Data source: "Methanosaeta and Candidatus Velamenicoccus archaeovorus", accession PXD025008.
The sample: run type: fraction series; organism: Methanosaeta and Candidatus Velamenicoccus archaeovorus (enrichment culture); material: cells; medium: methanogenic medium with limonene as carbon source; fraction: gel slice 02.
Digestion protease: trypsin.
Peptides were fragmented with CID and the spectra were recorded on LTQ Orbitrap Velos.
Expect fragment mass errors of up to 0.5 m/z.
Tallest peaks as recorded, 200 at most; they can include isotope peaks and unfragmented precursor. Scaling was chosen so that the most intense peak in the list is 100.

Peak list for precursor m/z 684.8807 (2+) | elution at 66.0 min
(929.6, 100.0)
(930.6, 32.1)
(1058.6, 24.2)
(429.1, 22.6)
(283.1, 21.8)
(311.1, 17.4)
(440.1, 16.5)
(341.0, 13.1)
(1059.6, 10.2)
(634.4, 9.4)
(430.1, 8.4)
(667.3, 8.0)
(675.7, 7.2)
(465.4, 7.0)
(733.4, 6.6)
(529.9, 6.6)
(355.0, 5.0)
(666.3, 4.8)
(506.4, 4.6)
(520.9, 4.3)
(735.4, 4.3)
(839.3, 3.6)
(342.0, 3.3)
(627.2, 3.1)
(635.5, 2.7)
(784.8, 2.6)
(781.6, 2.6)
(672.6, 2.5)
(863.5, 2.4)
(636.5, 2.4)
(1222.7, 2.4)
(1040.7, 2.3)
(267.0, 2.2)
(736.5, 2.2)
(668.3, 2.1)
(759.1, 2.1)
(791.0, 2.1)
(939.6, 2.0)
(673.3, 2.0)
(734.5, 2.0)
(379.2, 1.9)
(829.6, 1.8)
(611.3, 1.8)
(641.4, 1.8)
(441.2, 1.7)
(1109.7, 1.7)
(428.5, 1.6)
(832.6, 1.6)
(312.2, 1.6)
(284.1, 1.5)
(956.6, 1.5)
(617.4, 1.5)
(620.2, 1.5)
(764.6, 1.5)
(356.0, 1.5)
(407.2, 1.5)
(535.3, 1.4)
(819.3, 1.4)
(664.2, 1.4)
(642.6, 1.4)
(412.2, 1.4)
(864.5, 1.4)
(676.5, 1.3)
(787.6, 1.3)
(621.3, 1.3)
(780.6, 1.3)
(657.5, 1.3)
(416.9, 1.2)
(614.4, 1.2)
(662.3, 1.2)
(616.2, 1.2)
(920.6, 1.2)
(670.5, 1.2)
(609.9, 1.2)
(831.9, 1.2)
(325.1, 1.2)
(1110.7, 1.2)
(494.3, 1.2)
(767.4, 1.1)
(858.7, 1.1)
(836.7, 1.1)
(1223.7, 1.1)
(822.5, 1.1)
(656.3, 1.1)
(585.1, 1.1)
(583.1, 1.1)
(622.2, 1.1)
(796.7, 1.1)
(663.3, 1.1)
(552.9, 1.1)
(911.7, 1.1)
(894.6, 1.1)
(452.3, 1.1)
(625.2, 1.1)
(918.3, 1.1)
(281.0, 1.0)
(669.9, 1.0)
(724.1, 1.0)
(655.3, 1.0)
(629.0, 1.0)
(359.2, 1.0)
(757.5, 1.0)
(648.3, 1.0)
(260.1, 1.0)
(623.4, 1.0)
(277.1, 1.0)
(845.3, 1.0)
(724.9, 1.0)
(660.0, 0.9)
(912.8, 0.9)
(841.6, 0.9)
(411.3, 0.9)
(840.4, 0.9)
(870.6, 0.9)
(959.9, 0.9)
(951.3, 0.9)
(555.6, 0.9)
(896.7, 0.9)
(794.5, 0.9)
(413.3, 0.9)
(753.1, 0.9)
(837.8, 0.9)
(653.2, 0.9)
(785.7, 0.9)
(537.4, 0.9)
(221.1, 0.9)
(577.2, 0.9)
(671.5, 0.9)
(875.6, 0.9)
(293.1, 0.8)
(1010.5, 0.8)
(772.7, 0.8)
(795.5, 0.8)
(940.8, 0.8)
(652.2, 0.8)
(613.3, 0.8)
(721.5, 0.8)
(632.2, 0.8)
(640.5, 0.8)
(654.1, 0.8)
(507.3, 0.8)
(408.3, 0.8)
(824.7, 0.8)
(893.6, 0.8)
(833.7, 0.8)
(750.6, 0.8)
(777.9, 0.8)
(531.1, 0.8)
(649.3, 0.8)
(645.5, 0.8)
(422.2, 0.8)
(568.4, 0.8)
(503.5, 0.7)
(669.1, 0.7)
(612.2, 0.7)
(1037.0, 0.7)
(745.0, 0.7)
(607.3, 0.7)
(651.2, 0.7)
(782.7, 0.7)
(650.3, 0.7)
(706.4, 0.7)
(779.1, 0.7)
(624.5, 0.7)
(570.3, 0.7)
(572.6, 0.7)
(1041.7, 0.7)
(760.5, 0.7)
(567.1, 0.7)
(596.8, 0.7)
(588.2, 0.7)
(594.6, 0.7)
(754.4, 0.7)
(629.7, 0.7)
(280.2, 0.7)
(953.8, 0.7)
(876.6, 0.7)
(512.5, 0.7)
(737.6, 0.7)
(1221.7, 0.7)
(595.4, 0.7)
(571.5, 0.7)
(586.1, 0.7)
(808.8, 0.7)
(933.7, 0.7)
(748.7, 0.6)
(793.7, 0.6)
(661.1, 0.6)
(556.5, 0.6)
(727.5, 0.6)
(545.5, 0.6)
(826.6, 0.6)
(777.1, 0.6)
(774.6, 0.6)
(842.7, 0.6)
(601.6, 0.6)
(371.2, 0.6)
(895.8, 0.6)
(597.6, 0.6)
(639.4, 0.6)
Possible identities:
#1 FYEPVVQFVLK: almost certain
Error: -1.5 ppm
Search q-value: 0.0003
Precursor neutral mass: 1367.747 Da
Fragment assignments:
y8: 929.6
y8 iso1: 930.6
y9: 1058.6
a2: 283.1
b2: 311.1
b3: 440.1
y9 iso1: 1059.6
y5: 634.4
y8 2+: 465.4
y6: 733.4
y9 2+: 529.9
y4: 506.4
y9-H2O 2+: 520.9
b6: 735.4
y5 iso1: 635.5
b7: 863.5
b10: 1222.7
y9-H2O: 1040.7
b6 iso1: 736.5
y6 iso1: 734.5
b3 iso1: 441.2
b7 iso1: 864.5
b10 iso1: 1223.7
y4 iso1: 507.3
y9-H2O iso1: 1041.7